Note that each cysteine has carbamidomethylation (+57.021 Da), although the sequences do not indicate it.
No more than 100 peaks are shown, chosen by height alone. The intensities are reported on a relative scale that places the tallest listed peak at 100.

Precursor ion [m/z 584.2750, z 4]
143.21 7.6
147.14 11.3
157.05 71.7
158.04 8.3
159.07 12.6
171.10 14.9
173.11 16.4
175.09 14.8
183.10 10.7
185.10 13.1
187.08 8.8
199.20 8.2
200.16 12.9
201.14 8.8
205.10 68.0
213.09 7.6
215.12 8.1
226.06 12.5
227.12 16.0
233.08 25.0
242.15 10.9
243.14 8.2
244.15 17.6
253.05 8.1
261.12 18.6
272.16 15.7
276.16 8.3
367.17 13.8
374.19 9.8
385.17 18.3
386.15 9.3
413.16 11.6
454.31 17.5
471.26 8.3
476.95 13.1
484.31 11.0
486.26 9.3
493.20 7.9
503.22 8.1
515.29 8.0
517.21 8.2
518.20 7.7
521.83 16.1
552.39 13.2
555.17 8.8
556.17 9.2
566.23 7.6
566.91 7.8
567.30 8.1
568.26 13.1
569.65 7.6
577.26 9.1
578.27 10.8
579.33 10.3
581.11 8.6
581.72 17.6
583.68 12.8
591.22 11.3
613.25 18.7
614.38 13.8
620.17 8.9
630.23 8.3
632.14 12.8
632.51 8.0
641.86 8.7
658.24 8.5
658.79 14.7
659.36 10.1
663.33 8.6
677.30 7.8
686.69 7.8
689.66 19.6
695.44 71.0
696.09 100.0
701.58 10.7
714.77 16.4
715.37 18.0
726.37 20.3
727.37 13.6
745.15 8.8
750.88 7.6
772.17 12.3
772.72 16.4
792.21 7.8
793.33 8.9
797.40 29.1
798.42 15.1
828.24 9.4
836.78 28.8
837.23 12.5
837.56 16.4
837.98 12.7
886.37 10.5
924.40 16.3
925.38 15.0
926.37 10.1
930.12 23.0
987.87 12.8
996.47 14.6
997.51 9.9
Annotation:
y1: 147.14
y2: 261.12
y3: 374.19
y4: 503.22
y7: 924.40
y9^2: 577.26
y11^2: 714.77
y13^2: 837.23
y14^2: 886.37
y15^2: 930.12
b2: 233.08
y17-18^3: 695.44
a2: 205.10
Call: TMQDSVEDFKTKYEEEINK
Conf.: firm
Chemical formula: C100H156N24O38S
Precursor error: -1.0 ppm
Bond coverage: 11 of 18
Taxon: Homo sapiens

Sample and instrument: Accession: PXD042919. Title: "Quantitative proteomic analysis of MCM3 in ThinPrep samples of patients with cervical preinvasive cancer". Sample: Homo sapiens. Sample conditions: material: cervical cytology cells (ThinPrep liquid-based sample); method: Orbitrap Fusion Lumos, DDA. Enzyme: trypsin. Low-resolution MS/MS; allow 0.5 m/z on fragment masses.